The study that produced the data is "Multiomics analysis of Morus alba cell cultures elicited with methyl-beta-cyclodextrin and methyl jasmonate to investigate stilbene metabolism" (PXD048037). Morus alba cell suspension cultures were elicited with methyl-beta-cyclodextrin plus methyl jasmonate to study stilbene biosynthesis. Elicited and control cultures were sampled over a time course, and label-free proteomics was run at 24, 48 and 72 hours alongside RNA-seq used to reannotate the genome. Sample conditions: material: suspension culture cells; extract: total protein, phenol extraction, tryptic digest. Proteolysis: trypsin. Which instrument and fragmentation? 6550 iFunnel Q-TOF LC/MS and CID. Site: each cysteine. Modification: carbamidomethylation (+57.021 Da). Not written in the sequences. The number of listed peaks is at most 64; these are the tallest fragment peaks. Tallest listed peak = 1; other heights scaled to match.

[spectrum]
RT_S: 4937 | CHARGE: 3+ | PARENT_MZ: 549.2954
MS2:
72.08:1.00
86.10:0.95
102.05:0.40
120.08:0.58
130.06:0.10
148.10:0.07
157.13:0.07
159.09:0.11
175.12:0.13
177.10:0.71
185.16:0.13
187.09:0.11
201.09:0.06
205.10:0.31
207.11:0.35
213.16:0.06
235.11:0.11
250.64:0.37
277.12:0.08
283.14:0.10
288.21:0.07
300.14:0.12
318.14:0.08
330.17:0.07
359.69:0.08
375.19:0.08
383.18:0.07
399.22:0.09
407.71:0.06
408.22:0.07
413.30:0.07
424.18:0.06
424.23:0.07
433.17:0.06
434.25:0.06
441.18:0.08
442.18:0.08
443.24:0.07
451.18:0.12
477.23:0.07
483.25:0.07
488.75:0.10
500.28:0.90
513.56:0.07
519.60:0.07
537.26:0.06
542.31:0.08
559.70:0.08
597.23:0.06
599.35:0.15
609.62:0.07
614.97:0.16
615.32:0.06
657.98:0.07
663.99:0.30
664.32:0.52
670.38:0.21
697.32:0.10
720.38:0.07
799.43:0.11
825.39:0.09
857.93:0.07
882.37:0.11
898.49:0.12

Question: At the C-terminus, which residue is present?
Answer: R (arginine).

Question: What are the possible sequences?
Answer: SFTDIIAVEAVPLDR (very high, 99%)

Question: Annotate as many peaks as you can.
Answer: {"imm. V": 72.08, "imm. L/I": 86.10, "imm. E": 102.05, "imm. F": 120.08, "y1": 175.12, "a2": 207.11, "b2": 235.11, "y4++": 250.64, "b3-H2O": 318.14, "int. VEAV": 399.22, "b4-H2O": 433.17, "int. TDII": 443.24, "b4": 451.18, "int. FTDI": 477.23, "y4-NH3": 483.25, "y4": 500.28, "y5": 599.35, "y6": 670.38, "y7": 799.43, "y8": 898.49}